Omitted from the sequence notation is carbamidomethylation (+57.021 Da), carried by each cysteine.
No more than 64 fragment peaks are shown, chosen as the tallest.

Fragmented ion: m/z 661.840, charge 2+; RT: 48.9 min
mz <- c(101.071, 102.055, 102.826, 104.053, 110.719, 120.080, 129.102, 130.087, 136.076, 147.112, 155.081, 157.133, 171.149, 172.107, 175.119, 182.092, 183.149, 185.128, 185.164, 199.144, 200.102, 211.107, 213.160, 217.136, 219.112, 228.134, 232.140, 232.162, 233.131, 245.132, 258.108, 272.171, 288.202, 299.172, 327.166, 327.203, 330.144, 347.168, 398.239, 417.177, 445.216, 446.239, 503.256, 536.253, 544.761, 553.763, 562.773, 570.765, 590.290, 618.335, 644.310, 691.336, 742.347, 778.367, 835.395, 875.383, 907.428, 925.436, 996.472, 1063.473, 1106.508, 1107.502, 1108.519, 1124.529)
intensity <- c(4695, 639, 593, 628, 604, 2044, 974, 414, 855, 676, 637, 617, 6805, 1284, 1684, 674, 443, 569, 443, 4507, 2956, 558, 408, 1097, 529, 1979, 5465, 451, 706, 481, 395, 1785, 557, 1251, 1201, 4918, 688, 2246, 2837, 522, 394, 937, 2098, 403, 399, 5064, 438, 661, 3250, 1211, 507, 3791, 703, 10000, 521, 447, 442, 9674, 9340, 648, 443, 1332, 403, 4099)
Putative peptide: VVQAFSTSGVDGR
Certainty: very high
Runners-up: nothing close
PTMs: none | Elemental formula: C56H91N17O20 | Matched intensity: 80% | Bond coverage: 11 of 12 | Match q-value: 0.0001 | Order not fixed by the main ion series: none
Fragment ions: 101.071 = imm(Q), 120.080 = imm(F), 171.149 = a2, 172.107 = internal-QA-CO, 175.119 = y1, 199.144 = b2, 200.102 = internal-QA, 219.112 = internal-AF, 228.134 = internal-VQ, 232.140 = y2, 299.172 = internal-VQA, 327.203 = b3, 330.144 = y3-NH3, 347.168 = y3, 398.239 = b4, 446.239 = y4, 503.256 = y5, 553.763 = y11-H2O²⁺, 562.773 = y11²⁺, 590.290 = y6, 691.336 = y7, 778.367 = y8, 907.428 = y9-H2O, 925.436 = y9, 996.472 = y10, 1107.502 = y11-NH3, 1124.529 = y11

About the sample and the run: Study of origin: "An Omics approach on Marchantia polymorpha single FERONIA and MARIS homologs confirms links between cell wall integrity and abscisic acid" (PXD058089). Material from Marchantia polymorpha was analysed. The sample: run type: fraction series; material: thallus with rhizoids; pooled conditions: Tak-1, Tak-2, Mpfer-1, Mpmri-1; extract: strong cation exchange fractionation; fraction: SCX fraction 5. Digestion: trypsin. Precursors were fragmented using HCD; instrument: Q Exactive Plus.